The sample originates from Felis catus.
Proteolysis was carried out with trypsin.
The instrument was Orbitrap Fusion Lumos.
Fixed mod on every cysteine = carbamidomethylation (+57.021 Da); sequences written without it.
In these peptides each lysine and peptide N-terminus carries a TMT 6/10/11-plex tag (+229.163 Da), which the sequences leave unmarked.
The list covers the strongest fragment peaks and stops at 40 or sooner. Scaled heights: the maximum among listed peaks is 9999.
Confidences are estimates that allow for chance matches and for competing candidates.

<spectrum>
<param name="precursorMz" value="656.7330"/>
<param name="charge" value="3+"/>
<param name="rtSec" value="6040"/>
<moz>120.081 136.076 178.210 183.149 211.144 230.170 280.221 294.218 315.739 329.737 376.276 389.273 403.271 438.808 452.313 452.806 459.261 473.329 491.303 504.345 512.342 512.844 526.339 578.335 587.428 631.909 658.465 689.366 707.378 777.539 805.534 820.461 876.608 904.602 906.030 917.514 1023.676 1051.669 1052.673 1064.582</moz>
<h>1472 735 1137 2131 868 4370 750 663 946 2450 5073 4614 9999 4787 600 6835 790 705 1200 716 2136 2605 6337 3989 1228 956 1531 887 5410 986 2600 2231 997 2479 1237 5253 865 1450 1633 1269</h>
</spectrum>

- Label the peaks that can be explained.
  - 403.271: b3 2+
- 452.806: b4 2+
- 526.339: b5 2+
- 707.378: y4
- 917.514: y6
- 376.276: y1
- 230.170: whole tag
- 578.335: y3
- 805.534: b3
- 904.602: b4
- 329.737: b2 2+
- 820.461: y5
- 183.149: int. PI-CO
- 1052.673: b5 iso1
- 658.465: b2
- 120.081: immonium F
- 1051.669: b5
- 1064.582: y7
- 587.428: b1
- 491.303: y2
- 876.608: a4
- 777.539: a3
- 689.366: y4-H2O
- 211.144: int. PI
- 1023.676: a5
- 459.261: y6 2+
- 294.218: b1 2+

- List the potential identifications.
  KAFVFPIESDK
How sure: 99%

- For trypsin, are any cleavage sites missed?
  It contains 1, located after K1.

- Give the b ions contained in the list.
  b1, b2, b3, b4 and b5.

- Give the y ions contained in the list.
  y1, y2, y3, y4, y5, y6 and y7.